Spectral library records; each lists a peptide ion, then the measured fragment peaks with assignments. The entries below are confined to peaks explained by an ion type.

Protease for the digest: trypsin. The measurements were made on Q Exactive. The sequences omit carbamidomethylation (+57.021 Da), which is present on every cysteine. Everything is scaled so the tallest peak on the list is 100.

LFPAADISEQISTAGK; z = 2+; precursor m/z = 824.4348
(101.071,7)(immonium Q)  (120.081,75)(immonium F)  (129.102,18)(y1-H2O)  (147.113,8)(y1)  (186.124,7)(y2-H2O)
(204.135,20)(y2)  (233.165,57)(a2)  (240.135,41)(internal PAA)  (258.108,11)(internal AAD)  (261.160,19)(b2)
(275.172,13)(y3)  (345.140,9)(internal SEQ)  (355.161,100)(internal PAAD)  (376.218,19)(y4)  (458.227,12)(internal ISEQ)
(463.252,41)(y5)  (468.247,7)(internal PAADI)  (576.337,13)(y6)  (694.358,13)(y14++)  (920.460,41)(y9)
(1033.543,25)(y10)  (1148.574,19)(y11)  (1219.598,29)(y12)
Confidence: 0.99